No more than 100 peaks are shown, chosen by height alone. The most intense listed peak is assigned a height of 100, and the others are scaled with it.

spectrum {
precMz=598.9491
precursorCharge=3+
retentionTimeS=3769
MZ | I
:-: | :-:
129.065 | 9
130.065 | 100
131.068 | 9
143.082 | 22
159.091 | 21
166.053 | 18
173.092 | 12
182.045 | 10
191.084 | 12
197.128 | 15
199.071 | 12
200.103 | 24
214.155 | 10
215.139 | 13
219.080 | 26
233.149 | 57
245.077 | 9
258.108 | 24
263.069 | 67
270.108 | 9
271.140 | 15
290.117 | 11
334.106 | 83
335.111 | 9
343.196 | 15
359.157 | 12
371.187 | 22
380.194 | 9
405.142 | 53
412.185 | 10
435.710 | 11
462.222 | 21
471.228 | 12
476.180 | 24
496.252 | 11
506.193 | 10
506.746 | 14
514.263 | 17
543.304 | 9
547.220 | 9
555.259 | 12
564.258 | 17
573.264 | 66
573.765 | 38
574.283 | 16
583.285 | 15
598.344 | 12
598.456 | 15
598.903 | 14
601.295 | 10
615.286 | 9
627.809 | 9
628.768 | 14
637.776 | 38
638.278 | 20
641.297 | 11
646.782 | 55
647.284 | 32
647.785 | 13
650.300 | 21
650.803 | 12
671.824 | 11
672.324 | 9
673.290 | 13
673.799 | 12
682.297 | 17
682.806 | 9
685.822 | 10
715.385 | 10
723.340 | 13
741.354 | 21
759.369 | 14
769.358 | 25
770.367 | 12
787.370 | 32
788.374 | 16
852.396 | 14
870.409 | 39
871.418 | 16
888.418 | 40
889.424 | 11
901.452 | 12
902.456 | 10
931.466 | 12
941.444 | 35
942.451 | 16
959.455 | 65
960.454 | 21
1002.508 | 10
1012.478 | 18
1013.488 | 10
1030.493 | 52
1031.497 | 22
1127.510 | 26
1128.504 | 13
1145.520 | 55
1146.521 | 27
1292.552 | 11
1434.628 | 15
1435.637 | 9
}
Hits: {"EDLRSWTAADM(ox)AAQIT": "high"}
Calculated mass: 1793.8254 Da; Precursor error: +0.0 ppm; Matched intensity: 71%; Backbone bonds with an ion: 12 of 15; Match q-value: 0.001; Observed mass: 1793.825 Da; Stretches of unproven order: E1-D2, L3-R4, I15-T16
Identified fragments:
* 143.082 = int. AA
* 159.091 = imm. W
* 173.092 = int. TA
* 191.084 = int. M(ox)A-28
* 200.103 = int. AQ
* 215.139 = y2-18
* 219.080 = int. M(ox)A
* 233.149 = y2
* 245.077 = b2
* 258.108 = int. AAD
* 263.069 = int. DM(ox)
* 271.140 = int. AAQ
* 290.117 = int. M(ox)AA
* 334.106 = int. ADM(ox)
* 335.111 = int. ADM(ox)+i
* 343.196 = y3-18
* 359.157 = int. TAAD
* 405.142 = int. AADM(ox)
* 435.710 = b7-18^2
* 471.228 = b8-18^2
* 496.252 = b4-18
* 506.746 = b9-18^2
* 514.263 = b4
* 543.304 = int. LRSW
* 564.258 = b10-18^2
* 573.264 = b10^2
* 573.765 = b10^2+i
* 583.285 = b5-18
* 601.295 = b5
* 637.776 = b11-18^2
* 638.278 = b11-18^2+i
* 646.782 = b11^2
* 647.284 = b11^2+i
* 647.785 = b11^2+2i
* 673.290 = b12-18^2
* 682.297 = b12^2
* 769.358 = b6-18
* 770.367 = b6-18+i
* 787.370 = b6
* 788.374 = b6+i
* 870.409 = b7-18
* 871.418 = b7-18+i
* 888.418 = b7
* 889.424 = b7+i
* 931.466 = a8
* 941.444 = b8-18
* 942.451 = b8-18+i
* 959.455 = b8
* 960.454 = b8+i
* 1012.478 = b9-18
* 1013.488 = b9-18+i
* 1030.493 = b9
* 1031.497 = b9+i
* 1127.510 = b10-18
* 1128.504 = b10-18+i
* 1145.520 = b10
* 1146.521 = b10+i
* 1292.552 = b11
* 1434.628 = b13
* 1435.637 = b13+i

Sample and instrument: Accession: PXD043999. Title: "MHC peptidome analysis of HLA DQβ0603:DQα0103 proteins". Organism: Homo sapiens. Conditions of this sample: material: EBV-transformed B cell line, HLA-DQ peptidome. Keep in mind that nobody digested this sample with a protease before measuring it. Fragmentation by HCD; spectra measured on Q Exactive.